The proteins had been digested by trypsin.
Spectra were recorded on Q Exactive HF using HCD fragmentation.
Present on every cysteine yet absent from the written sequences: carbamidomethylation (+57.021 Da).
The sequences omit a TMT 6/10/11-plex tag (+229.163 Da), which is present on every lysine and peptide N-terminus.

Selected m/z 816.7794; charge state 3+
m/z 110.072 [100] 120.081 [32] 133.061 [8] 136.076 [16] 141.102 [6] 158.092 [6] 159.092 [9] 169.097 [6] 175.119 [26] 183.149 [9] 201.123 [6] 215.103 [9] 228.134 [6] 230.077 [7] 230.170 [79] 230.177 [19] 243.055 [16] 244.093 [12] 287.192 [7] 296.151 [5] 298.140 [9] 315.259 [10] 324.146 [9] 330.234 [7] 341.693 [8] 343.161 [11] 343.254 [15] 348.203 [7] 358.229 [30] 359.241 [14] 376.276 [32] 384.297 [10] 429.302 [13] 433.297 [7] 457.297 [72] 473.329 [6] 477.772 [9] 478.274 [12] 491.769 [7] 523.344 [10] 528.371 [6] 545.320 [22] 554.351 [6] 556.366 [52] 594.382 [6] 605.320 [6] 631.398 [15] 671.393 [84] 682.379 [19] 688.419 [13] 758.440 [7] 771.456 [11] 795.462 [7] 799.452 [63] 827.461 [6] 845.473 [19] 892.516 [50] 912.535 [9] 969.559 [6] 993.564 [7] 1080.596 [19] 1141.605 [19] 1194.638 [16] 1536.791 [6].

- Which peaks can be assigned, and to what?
  - y1+ +R, 175.12
- y3+ +AI, 359.24
- y4+ +W, 545.32
- y5+ +H, 682.38
- y5++, 341.69
- y6+ +L, 795.46
- y7+ +P, 892.52
- y8+ +T, 993.56
- y9+ +S, 1080.60
- y10+ +N, 1194.64
- y14+, 1536.79
- b1+ +G, 287.19
- b2+ +A, 358.23
- b3+ +V, 457.30
- b4+ +V, 556.37
- b5+ +D, 671.39
- b6+ +Q, 799.45
- b7+ +L, 912.54
- b8+ +G, 969.56
- b10+ +GD, 1141.61
- y1-NH3+, 158.09
- a2+, 330.23
- a3+, 429.30
- a4+, 528.37
- a6+, 771.46
- int(VD), 215.10
- int(LN), 228.13
- int(GGD), 230.08
- int(DQ), 244.09
- int(HW-CO), 296.15
- int(HW), 324.15
- int(VDQ), 343.16
- int(PLH), 348.20
- int(PLHWA), 605.32
- immonium H, 110.07
- immonium W, 159.09
- cleaved tag, 230.17

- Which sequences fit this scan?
  GAVVDQLGGDLNSTPLHWAIR 0.99

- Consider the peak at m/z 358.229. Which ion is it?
  What appears at m/z 358.229 is b2+, namely the first 2 residues (GA), charge 1+.

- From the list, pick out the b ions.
  b1, b2, b3, b4, b5, b6, b7, b8 and b10.

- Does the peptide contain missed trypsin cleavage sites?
  No missed cleavages.